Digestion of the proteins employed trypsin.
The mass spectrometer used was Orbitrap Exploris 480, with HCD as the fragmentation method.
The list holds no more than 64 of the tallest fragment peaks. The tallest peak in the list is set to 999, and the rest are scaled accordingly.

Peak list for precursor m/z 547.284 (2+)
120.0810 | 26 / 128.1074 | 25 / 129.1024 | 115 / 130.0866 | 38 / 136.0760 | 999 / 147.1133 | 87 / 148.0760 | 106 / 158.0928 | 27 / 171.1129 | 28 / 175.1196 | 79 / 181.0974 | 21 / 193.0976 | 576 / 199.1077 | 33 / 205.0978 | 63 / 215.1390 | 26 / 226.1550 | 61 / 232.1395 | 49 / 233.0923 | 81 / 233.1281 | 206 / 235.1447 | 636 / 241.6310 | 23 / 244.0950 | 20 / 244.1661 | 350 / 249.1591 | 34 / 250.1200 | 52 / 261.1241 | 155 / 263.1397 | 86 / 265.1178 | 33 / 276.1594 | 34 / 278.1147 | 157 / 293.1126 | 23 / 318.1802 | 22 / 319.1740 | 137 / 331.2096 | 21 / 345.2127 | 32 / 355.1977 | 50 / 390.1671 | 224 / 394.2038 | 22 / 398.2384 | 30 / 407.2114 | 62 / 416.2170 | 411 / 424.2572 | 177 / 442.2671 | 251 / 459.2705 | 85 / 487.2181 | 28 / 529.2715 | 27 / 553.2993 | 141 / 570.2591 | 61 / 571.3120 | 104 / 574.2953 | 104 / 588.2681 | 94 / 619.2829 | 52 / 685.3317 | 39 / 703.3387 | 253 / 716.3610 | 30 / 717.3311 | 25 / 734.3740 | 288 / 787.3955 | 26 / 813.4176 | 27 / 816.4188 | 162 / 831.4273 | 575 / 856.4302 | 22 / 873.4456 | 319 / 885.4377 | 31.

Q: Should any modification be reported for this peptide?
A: No modifications to list.

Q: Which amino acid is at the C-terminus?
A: Residue: lysine (K).

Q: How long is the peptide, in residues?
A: The peptide has 9 residues.

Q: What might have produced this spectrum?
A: VYPYEPTPK
Match confidence: almost certain, 99%
Runners-up: none

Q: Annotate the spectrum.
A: 147.1133 is y(1); 244.1661 is y(2); 345.2127 is y(3); 442.2671 is y(4); 571.3120 is y(5); 734.3740 is y(6); 831.4273 is y(7); 416.2170 is y(7)²⁺; 263.1397 is b(2); 129.1024 is y(1)-H2O; 130.0866 is y(1)-NH3; 226.1550 is y(2)-H2O; 424.2572 is y(4)-H2O; 553.2993 is y(5)-H2O; 716.3610 is y(6)-H2O; 813.4176 is y(7)-H2O; 407.2114 is y(7)-H2O²⁺; 235.1447 is a(2); 171.1129 is int PT-CO; 181.0974 is int PT-H2O; 199.1077 is int PT; 233.1281 is int YP-CO; 261.1241 is int YP; 265.1178 is int YE-CO; 293.1126 is int YE; 390.1671 is int PYE; 487.2181 is int PYEP; 588.2681 is int PYEPT; 136.0760 is imm(Y)

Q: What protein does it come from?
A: Arylphorin (100862800, G9I6Y1), residues 625 to 633 (shared; other genes: 1).

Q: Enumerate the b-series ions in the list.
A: b2.

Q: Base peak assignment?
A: m/z 136.0760 is assigned as imm(Y), that is, the immonium ion of tyrosine.